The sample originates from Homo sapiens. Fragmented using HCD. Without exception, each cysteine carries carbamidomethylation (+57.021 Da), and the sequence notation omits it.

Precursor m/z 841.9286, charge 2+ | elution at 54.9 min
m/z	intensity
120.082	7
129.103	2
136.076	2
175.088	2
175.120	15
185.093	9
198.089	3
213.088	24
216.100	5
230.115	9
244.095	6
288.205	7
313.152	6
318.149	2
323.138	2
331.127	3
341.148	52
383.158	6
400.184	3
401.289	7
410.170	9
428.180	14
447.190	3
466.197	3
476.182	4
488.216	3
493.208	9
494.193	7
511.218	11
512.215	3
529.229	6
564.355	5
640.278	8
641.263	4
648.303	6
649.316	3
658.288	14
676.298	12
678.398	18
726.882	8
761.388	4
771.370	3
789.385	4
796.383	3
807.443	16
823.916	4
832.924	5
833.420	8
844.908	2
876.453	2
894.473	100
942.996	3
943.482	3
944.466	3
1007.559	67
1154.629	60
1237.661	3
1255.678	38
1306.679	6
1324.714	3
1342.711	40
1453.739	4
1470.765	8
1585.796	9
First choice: PDQSTFISENYLIR, 99%
Monoisotopic mass: 1681.8312 Da | Error: +6.8 ppm | Source protein: Dedicator of cytokinesis protein 5 (DOCK5, Q9H7D0) | Species: Homo sapiens | Measured neutral mass: 1681.843 Da
Annotation: 175.120: y1; 288.205: y2; 401.289: y3; 564.355: y4; 678.398: y5; 807.443: y6; 894.473: y7; 1007.559: y8; 1154.629: y9; 1255.678: y10; 1342.711: y11; 1470.765: y12; 1585.796: y13; 213.088: b2; 341.148: b3; 428.180: b4; 529.229: b5; 676.298: b6; 789.385: b7; 1237.661: y10-H2O; 1453.739: y12-NH3; 726.882: y12-H2O++; 323.138: b3-H2O; 410.170: b4-H2O; 511.218: b5-H2O; 658.288: b6-H2O; 771.370: b7-H2O; 185.093: a2; 313.152: a3; 400.184: a4; 648.303: a6; 761.388: a7; 832.924: precursor-H2O++; 833.420: precursor-NH3++; 198.089: int(QS-H2O); 216.100: int(QS); 244.095: int(DQ); 331.127: int(DQS); 494.193: int(SENY); 120.082: F immonium; 136.076: Y immonium